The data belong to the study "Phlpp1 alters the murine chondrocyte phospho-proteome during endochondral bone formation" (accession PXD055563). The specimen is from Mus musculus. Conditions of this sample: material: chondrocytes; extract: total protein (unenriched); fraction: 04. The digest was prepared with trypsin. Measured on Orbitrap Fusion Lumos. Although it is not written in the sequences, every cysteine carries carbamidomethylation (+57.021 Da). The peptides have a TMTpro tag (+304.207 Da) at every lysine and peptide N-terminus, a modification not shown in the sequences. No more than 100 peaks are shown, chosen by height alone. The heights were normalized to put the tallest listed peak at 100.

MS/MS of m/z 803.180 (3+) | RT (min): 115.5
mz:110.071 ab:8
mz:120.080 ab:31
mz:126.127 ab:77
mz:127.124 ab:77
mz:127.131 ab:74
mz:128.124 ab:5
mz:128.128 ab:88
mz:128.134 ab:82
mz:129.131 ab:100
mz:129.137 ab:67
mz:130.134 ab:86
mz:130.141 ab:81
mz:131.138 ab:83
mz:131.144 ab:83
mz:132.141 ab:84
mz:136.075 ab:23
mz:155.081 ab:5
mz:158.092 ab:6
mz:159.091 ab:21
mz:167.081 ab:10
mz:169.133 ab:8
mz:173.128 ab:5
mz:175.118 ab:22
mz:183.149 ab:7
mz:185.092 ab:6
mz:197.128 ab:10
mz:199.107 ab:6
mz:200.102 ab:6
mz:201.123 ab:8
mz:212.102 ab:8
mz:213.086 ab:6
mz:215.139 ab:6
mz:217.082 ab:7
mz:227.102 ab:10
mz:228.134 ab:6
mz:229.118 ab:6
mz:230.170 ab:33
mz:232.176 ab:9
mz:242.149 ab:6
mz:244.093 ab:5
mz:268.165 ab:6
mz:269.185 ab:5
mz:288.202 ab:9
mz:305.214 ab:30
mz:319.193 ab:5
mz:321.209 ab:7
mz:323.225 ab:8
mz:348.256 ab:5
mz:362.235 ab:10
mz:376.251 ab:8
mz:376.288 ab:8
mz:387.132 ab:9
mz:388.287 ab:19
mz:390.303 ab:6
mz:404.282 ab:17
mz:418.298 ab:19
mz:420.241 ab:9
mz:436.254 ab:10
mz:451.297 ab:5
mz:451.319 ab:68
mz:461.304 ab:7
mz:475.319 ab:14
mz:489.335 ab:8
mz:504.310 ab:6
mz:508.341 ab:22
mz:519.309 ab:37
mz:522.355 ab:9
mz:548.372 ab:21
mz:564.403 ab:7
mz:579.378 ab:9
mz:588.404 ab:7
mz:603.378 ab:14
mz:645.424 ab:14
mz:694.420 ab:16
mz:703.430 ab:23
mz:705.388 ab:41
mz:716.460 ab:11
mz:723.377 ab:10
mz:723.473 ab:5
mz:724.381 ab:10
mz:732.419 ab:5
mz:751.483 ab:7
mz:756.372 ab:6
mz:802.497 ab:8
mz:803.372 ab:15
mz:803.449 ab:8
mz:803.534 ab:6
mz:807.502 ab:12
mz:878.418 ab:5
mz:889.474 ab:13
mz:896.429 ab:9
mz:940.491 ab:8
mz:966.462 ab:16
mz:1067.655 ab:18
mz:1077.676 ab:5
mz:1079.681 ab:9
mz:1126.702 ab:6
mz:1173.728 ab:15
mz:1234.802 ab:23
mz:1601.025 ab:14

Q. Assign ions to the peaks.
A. [(451.32, "y1"), (508.34, "y2"), (694.42, "y3"), (807.50, "y4"), (1173.73, "y8"), (362.24, "b1"), (475.32, "b2"), (588.40, "b3"), (703.43, "b4"), (1234.80, "b6"), (751.48, "b9^2"), (1601.03, "b10"), (268.17, "int. PLG"), (159.09, "immonium W"), (305.21, "whole tag"), (126.13, "reporter"), (127.12, "reporter"), (127.13, "reporter"), (128.12, "reporter"), (128.13, "reporter"), (128.13, "reporter"), (129.13, "reporter"), (129.14, "reporter"), (130.13, "reporter"), (130.14, "reporter"), (131.14, "reporter"), (131.14, "reporter"), (132.14, "reporter")]

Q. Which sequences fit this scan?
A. GLIDVKPLGVIWGK
Chance of being right: 99%